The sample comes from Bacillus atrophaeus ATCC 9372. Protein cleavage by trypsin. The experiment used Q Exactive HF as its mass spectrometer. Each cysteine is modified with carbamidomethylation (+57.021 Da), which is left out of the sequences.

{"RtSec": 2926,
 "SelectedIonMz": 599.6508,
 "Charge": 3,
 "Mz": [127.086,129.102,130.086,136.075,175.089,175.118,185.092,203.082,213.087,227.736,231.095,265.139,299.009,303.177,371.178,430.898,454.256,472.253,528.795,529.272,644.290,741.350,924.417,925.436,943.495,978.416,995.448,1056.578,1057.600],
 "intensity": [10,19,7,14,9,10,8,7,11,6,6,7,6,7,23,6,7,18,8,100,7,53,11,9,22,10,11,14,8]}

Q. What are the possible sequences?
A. KKVLTEEDLPDPEQR
Est. probability: 99%

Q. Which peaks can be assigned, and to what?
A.
- 129.102: b2²⁺
- 175.118: y1
- 185.092: internal PD-CO
- 213.087: internal PD
- 231.095: internal TE
- 265.139: y4²⁺
- 303.177: y2
- 371.178: y6²⁺
- 472.253: b8²⁺
- 528.795: b9²⁺
- 529.272: y4
- 644.290: y5
- 741.350: y6
- 943.495: b8
- 1056.578: b9

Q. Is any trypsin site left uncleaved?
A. Yes: after K1 and K2 (2 in all).

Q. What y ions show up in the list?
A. y1, y2, y4, y5 and y6.

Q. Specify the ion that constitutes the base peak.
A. m/z 529.272, ion y4, the last 4 residues (PEQR), charge 1+.

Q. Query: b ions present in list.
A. b2, b8 and b9.